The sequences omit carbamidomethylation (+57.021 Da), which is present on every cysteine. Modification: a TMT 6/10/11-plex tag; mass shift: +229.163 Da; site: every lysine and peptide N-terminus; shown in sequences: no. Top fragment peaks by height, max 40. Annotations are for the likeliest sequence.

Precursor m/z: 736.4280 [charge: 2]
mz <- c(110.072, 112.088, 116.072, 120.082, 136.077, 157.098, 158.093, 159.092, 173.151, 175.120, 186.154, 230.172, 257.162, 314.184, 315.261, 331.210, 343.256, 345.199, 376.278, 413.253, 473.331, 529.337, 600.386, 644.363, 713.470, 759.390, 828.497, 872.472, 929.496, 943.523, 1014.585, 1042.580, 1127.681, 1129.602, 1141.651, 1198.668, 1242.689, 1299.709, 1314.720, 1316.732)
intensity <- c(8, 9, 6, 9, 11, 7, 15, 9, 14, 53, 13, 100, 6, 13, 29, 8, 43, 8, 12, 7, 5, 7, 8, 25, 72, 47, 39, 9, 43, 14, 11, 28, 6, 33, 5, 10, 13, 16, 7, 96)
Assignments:
175.120 → y1
331.210 → y3
600.386 → y6
713.470 → y7
828.497 → y8
943.523 → y9
1129.602 → y10
343.256 → b1
529.337 → b2
644.363 → b3
759.390 → b4
872.472 → b5
929.496 → b6
1042.580 → b7
1141.651 → b8
1198.668 → b9
158.093 → y1-NH3
257.162 → y2-NH3
314.184 → y3-NH3
413.253 → y4-NH3
315.261 → a1
1014.585 → a7
157.098 → internal-VG
112.088 → imm(R-NH3)
159.092 → imm(W)
230.172 → whole tag
Best match: LWDDLGLVGVR (almost certain)
Mods: only the fixed ones
Precursor mass error: +1.1 ppm
Matched intensity: 74%
Bond coverage: 10 of 10
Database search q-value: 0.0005
Source protein: Histidine--tRNA ligase (hisS, Q0K963)
Residues: 172-182
Organism: Cupriavidus necator
Observed mass: 1470.841 Da
Order not shown by the fragments: none

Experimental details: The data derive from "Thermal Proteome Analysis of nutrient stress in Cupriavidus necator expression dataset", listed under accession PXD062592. The origin of the sample is Cupriavidus necator H16. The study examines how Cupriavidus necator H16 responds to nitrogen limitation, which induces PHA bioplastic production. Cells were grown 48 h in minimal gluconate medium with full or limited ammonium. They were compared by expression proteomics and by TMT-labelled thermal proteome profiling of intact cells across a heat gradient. The sample: strain: H16; material: cells. Digest: trypsin. The spectra were recorded on Q Exactive. Note that fragments of known charge are reported as if singly charged.